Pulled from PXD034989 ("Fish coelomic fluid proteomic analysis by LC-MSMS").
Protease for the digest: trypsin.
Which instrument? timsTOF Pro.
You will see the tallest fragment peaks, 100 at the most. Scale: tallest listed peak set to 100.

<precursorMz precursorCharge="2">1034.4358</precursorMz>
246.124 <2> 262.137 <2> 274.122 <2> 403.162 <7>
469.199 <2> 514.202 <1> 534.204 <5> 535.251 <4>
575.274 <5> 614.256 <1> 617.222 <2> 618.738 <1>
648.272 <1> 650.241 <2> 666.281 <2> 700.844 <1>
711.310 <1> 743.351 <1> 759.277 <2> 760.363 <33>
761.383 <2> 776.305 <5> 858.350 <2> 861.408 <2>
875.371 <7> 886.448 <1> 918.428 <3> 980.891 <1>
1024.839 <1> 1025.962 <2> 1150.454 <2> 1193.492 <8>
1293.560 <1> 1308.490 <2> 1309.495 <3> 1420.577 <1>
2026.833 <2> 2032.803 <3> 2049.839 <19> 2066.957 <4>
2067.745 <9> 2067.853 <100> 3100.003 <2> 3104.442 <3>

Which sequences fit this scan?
{"C(+57.02)IEMNQVC(+57.02)DGTPQC(+57.02)LDK": "firm, 99%"}

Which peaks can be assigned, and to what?
246.12 is a2; 262.14 is y2; 274.12 is b2; 403.16 is b3; 534.20 is b4; 535.25 is y4; 614.26 is internal PQC(+57.02)LD; 759.28 is b6-NH3; 760.36 is y6; 776.31 is b6; 858.35 is b7-NH3; 861.41 is y7; 875.37 is b7; 918.43 is y8; 1193.49 is y10; 1308.49 is b11; 1309.50 is b11 isotope; 2067.85 is p

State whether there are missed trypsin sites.
Count: 0.